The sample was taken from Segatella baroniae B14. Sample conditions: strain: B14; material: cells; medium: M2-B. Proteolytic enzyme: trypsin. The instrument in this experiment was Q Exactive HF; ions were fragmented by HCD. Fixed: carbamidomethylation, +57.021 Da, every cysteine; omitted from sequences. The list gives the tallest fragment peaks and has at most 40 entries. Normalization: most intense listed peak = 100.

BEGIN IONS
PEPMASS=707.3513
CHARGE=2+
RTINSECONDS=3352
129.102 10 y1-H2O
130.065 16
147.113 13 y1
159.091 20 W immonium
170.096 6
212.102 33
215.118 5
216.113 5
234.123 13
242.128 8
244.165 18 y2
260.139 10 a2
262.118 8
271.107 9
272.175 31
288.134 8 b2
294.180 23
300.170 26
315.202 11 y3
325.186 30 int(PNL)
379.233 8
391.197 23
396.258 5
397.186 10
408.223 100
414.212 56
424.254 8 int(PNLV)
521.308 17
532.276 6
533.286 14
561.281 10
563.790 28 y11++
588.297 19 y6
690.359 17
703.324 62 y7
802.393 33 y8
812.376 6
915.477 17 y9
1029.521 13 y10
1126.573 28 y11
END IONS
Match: WTPNLVN[Deamidated]GTDAPK
Confidence in the match: 99%
PTMs: deamidation on N7
Monoisotopic mass: 1412.6936 Da
Error: -3.9 ppm
Intensity explained: 42%
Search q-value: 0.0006
Measured neutral mass: 1412.688 Da